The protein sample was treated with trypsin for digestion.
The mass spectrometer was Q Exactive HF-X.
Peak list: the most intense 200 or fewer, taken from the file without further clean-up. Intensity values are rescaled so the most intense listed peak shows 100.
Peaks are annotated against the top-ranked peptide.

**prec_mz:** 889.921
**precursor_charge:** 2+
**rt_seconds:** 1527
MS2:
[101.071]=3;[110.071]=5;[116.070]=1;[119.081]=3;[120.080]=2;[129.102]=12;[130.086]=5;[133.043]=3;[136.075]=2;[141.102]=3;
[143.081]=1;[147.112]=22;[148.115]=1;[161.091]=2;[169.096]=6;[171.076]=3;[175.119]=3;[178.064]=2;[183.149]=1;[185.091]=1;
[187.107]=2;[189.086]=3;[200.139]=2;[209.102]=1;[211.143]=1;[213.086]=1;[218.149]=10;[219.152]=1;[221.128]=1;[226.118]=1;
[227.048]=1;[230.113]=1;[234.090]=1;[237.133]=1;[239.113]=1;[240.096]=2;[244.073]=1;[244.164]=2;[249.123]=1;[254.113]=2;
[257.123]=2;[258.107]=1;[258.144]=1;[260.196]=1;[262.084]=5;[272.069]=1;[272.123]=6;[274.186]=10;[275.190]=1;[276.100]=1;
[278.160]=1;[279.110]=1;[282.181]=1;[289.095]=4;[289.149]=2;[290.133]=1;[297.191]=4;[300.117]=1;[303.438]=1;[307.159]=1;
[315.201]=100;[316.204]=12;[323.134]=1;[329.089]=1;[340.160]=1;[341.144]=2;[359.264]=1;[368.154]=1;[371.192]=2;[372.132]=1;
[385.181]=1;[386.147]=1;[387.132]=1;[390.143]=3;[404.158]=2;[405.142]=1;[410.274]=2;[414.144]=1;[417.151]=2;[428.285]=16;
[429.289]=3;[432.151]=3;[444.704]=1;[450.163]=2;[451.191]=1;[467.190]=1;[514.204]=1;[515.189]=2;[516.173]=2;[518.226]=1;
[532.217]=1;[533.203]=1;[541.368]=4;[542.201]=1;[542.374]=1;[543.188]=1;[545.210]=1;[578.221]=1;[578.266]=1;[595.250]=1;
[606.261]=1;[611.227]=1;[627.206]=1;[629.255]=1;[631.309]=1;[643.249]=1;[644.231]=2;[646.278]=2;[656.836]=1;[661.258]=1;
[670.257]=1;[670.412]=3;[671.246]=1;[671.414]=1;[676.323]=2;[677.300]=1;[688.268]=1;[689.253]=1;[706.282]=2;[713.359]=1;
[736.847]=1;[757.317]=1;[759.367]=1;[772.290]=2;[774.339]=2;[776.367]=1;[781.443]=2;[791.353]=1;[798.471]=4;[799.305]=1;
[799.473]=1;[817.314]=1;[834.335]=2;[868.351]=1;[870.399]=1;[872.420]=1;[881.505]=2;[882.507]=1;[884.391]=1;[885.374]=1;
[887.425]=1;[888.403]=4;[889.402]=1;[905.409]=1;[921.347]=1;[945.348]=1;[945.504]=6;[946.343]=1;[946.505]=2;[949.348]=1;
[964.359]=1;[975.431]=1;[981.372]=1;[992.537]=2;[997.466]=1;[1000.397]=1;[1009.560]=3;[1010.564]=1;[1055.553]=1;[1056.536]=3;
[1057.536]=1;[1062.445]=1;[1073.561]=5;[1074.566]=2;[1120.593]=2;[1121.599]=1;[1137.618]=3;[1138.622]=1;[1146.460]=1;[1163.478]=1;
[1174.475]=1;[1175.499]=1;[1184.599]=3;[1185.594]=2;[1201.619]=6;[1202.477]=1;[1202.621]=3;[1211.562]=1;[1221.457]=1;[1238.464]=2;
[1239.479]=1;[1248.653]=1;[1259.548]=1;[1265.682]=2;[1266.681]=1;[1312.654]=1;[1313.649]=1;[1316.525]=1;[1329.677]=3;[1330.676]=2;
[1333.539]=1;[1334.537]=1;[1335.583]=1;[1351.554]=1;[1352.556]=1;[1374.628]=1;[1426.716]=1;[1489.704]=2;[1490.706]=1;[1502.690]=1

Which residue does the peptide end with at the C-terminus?
K, that is, lysine.

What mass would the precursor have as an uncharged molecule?
1777.827 Da, found by subtracting 1.00728 from the m/z and multiplying the difference by 2.

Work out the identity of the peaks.
| m/z | ion |
|---|---|
| 147.112 | y1+ |
| 218.149 | y2+ |
| 315.201 | y3+ |
| 428.285 | y4+ |
| 541.368 | y5+ |
| 670.412 | y6+ |
| 798.471 | y7+ |
| 945.504 | y8+ |
| 1073.561 | y9+ |
| 1201.619 | y10+ |
| 1329.677 | y11+ |
| 1489.704 | y12+ |
| 189.086 | b2+ |
| 290.133 | b3+ |
| 450.163 | b4+ |
| 578.221 | b5+ |
| 706.282 | b6+ |
| 834.335 | b7+ |
| 981.372 | b8+ |
| 1238.464 | b10+ |
| 1351.554 | b11+ |
| 129.102 | y1-H2O+ |
| 130.086 | y1-NH3+ |
| 200.139 | y2-H2O+ |
| 297.191 | y3-H2O+ |
| 410.274 | y4-H2O+ |
| 781.443 | y7-NH3+ |
| 881.505 | y8-CH4SO+ |
| 1009.560 | y9-CH4SO+ |
| 1055.553 | y9-H2O+ |
| 1056.536 | y9-NH3+ |
| 1137.618 | y10-CH4SO+ |
| 1184.599 | y10-NH3+ |
| 1265.682 | y11-CH4SO+ |
| 1312.654 | y11-NH3+ |
| 736.847 | y12-NH3++ |
| 171.076 | b2-H2O+ |
| 272.123 | b3-H2O+ |
| 432.151 | b4-H2O+ |
| 688.268 | b6-H2O+ |
| 689.253 | b6-NH3+ |
| 817.314 | b7-NH3+ |
| 1174.475 | b10-CH4SO+ |
| 1333.539 | b11-H2O+ |
| 161.091 | a2+ |
| 141.102 | internal PA-CO |
| 169.096 | internal PA |
| 183.149 | internal LP-CO |
| 211.143 | internal LP |
| 230.113 | internal QE-CO |
| 234.090 | internal TC(+57.02)-CO |
| 240.096 | internal QE-H2O |
| 244.073 | internal TC(+57.02)-H2O |
| 257.123 | internal QQ |
| 258.107 | internal QE |
| 262.084 | internal TC(+57.02) |
| 276.100 | internal QM(+15.99) |
| 282.181 | internal LPA |
| 289.095 | internal C(+57.02)Q |
| 371.192 | internal QEL |
| 372.132 | internal TC(+57.02)Q-H2O |
| 385.181 | internal QQQ |
| 387.132 | internal M(+15.99)QE-H2O |
| 390.143 | internal TC(+57.02)Q |
| 404.158 | internal QQM(+15.99) |
| 405.142 | internal M(+15.99)QE |
| 417.151 | internal C(+57.02)QQ |
| 518.226 | internal M(+15.99)QEL |
| 532.217 | internal QQQM(+15.99) |
| 533.203 | internal QM(+15.99)QE |
| 545.210 | internal C(+57.02)QQQ |
| 101.071 | imm Q |
| 133.043 | imm C(cam) |
| 148.115 | y1+ iso1 |
| 219.152 | y2+ iso1 |
| 316.204 | y3+ iso1 |
| 429.289 | y4+ iso1 |
| 542.374 | y5+ iso1 |
| 671.414 | y6+ iso1 |
| 799.473 | y7+ iso1 |
| 882.507 | y8-CH4SO+ iso1 |
| 946.505 | y8+ iso1 |
| 1010.564 | y9-CH4SO+ iso1 |
| 1057.536 | y9-NH3+ iso1 |
| 1074.566 | y9+ iso1 |
| 1138.622 | y10-CH4SO+ iso1 |
| 1185.594 | y10-NH3+ iso1 |
| 1202.621 | y10+ iso1 |
| 1266.681 | y11-CH4SO+ iso1 |
| 1313.649 | y11-NH3+ iso1 |
| 1330.676 | y11+ iso1 |
| 1334.537 | b11-H2O+ iso1 |
| 1352.556 | b11+ iso1 |
| 1490.706 | y12+ iso1 |

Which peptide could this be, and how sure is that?
STTC(+57.02)QQQM(+15.99)QELLPAK
Reliability: 0.99
Other contenders: none in contention